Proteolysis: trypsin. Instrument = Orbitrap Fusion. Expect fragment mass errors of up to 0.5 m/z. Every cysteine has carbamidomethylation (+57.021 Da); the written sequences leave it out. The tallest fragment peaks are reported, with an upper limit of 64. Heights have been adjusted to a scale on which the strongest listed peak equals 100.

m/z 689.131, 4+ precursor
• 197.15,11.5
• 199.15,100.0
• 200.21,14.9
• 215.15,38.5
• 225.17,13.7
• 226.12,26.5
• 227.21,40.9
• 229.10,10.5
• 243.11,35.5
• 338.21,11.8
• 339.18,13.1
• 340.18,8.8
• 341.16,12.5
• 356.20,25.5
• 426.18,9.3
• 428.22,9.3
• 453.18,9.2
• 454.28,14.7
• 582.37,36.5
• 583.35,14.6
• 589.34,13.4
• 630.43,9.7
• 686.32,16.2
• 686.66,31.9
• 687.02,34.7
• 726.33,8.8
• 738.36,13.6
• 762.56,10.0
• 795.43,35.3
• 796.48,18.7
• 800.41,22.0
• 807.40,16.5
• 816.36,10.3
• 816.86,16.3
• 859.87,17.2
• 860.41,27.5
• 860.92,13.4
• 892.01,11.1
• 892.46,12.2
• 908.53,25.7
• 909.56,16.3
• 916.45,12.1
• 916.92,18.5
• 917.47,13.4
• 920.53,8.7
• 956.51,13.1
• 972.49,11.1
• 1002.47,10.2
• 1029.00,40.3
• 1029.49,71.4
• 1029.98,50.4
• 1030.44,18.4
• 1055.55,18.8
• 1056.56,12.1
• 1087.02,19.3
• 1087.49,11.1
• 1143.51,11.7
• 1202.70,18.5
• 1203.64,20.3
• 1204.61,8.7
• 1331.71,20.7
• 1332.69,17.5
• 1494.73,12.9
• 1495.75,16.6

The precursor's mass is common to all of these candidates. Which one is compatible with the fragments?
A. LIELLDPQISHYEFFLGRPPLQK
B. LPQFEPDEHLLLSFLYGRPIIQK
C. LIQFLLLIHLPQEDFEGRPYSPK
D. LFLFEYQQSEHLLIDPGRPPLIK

A, peptide LIELLDPQISHYEFFLGRPPLQK. The b and y ions that match come to 21 for A, 4 for B, 4 for C and 2 for D.

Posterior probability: 99%
Annotation: 199.15: a2 | 227.21: b2 | 243.11: y4^2 | 338.21: b3-18 | 356.20: b3 | 582.37: y5 or b5 | 630.43: b11^2 | 686.66: y17^3 | 738.36: y6 | 762.56: y19^3 | 795.43: y7 | 796.48: y7+i | 800.41: y20^3 | 807.40: y13-18^2 | 816.86: y13^2 | 860.41: y14^2 | 908.53: y8 | 909.56: y8+i | 916.92: y15^2 | 1029.49: y17^2 | 1055.55: y9 | 1056.56: y9+i | 1087.02: y18^2 or b18^2 | 1143.51: y19^2 | 1202.70: y10 | 1331.71: y11 | 1332.69: y11+i | 1494.73: y12